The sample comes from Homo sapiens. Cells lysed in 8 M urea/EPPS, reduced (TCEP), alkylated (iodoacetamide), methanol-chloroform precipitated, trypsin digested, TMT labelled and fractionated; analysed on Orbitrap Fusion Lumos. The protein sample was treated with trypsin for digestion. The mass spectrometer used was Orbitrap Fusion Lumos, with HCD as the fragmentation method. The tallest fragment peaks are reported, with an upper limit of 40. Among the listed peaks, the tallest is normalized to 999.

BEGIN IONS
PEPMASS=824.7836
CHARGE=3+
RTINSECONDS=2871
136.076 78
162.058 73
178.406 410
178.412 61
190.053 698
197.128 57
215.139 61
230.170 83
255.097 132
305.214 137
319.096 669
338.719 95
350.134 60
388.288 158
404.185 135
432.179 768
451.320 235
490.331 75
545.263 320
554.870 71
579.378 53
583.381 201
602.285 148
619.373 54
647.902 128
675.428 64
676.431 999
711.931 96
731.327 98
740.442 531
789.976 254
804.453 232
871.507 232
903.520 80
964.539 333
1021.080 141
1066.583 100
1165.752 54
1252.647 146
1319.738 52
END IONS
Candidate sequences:
  [Acetyl]-M[Oxidation]ELLGEYVGQEGK[TMTpro]PQK[TMTpro] [almost certain, 99%]
PTMs: acetylation on the N-terminus, oxidation on M1, a TMTpro tag on K13 and a TMTpro tag on K16
Theoretical neutral mass: 2471.3227 Da
Precursor mass error: +2.5 ppm
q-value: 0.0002
Taxon: Homo sapiens
Measured neutral mass: 2471.329 Da
Residues the ladder does not order: none
Fragment ions: immonium Y (136.076), a1 (162.058), b1 (190.053), b2-CH4SO (255.097), tag ion (305.214), b2 (319.096), y3++ (338.719), int(GEY) (350.134), a3 (404.185), b3 (432.179), y1 (451.320), int(GK[TMTpro]) (490.331), b4 (545.263), y4++ (554.870), y2 (579.378), y5++ (583.381), b5 (602.285), int(EGK[TMTpro]) (619.373), y6++ (647.902), y3 (676.431), y7++ (711.931), b6 (731.327), y8++ (740.442), y9++ (789.976), y10++ (871.507), y12++ (964.539), y13++ (1021.080), y5 (1165.752)